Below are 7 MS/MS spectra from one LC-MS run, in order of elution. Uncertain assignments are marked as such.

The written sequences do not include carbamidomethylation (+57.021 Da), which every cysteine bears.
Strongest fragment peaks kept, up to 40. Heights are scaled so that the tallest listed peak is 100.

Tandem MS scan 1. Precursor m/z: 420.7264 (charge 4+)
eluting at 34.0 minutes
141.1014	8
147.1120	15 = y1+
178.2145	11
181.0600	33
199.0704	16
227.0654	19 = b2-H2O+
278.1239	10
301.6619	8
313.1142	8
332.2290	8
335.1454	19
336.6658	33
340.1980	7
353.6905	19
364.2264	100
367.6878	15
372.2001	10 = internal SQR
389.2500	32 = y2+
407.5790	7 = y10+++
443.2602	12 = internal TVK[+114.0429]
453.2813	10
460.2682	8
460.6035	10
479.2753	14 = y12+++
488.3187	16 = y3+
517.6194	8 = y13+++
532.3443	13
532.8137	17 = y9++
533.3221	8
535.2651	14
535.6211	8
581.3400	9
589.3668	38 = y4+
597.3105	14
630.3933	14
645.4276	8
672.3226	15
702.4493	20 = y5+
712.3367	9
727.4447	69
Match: EDSQRPGAHLTVK[+114.0429]K 98%
Error: +0.8 ppm
Bonds covered: 9 of 13

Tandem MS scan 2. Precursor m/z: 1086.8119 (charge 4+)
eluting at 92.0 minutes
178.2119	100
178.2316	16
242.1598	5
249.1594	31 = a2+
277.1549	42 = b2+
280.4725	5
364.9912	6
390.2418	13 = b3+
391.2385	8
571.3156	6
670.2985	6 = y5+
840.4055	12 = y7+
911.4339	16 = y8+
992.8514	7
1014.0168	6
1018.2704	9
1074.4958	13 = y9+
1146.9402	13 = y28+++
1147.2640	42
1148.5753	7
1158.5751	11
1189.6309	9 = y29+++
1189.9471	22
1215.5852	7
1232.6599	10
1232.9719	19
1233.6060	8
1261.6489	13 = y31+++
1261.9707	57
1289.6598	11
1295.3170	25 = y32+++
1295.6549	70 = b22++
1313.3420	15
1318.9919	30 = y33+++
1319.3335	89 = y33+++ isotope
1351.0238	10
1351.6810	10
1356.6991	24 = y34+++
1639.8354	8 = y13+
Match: YLIATSEQPIAALHRDEWLRPEDLPIK[+114.0429]YAGLSTCFR 90%
Error: +0.5 ppm
Bonds covered: 12 of 35

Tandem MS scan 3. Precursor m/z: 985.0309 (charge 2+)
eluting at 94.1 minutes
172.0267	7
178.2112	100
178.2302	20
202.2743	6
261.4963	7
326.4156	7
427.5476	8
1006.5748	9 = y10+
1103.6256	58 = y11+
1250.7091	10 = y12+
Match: [+42.0106]-SFLK[+114.0429]SFPPPGPAEGLLR 60%

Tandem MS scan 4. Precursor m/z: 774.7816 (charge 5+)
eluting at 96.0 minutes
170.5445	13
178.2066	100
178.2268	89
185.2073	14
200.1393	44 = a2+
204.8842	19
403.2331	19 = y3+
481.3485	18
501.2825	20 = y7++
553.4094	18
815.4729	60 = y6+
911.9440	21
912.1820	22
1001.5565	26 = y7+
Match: NLSQILSDREEIAHNMQSTLDDATDAWGIK[+114.0429]VER 60%

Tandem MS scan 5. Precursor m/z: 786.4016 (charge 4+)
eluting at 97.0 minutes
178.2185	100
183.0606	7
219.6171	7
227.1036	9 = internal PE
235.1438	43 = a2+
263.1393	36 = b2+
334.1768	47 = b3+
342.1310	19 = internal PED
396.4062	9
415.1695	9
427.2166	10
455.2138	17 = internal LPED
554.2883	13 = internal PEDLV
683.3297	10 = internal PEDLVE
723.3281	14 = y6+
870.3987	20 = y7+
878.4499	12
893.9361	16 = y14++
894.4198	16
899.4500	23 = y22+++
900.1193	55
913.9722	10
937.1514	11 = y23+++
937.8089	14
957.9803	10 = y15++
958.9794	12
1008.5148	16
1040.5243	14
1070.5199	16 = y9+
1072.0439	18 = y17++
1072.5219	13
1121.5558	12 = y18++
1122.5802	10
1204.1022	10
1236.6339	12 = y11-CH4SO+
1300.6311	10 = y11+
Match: VYALPEDLVEVKPK[+114.0429]M[+15.9949]VMTVFACLM[+15.9949]GR 60% or VYALPEDLVEVKPK[+114.0429]MVM[+15.9949]TVFACLM[+15.9949]GR 20% or VYALPEDLVEVK[+114.0429]PKM[+15.9949]VMTVFACLM[+15.9949]GR 5%

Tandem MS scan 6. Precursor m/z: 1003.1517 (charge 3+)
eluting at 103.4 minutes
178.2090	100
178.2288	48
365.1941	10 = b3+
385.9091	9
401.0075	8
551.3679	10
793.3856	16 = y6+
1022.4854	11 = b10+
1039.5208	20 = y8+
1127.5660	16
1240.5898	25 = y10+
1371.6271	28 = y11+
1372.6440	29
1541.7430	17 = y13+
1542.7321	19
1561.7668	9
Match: QVHPDTGISSK[+114.0429]AMGIMNSFVNDIFER 90%
Error: +0.2 ppm
Bonds covered: 7 of 25

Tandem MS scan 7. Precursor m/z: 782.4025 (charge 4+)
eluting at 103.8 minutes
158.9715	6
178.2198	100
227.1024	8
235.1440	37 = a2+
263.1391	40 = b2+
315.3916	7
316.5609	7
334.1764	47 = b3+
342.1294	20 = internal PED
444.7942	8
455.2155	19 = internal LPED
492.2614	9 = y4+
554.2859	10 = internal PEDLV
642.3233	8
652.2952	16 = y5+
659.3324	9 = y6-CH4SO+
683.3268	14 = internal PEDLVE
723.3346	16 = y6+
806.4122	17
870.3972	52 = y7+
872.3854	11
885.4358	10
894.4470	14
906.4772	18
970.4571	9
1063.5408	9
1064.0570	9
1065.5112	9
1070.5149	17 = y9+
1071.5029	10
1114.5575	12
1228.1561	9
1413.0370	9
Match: VYALPEDLVEVKPK[+114.0429]MVMTVFACLM[+15.9949]GR 55% or VYALPEDLVEVK[+114.0429]PKMVMTVFACLM[+15.9949]GR 35%

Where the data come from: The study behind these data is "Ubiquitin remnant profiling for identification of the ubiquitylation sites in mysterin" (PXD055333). Material from Homo sapiens was analysed. HEK293T lysates trypsin-digested; K-ε-GG ubiquitin remnant peptides enriched (PTMScan kit); EASY-nLC 1200 C18 120-min gradient; Orbitrap Fusion Lumos DDA, HCD 30%. Conditions of this sample: strain: HEK293T; material: cells; genotype: mysterin wild type overexpression; extract: K-ε-GG ubiquitin remnant peptide enrichment. Protein cleavage by trypsin. Which instrument and fragmentation? Orbitrap Fusion Lumos and HCD.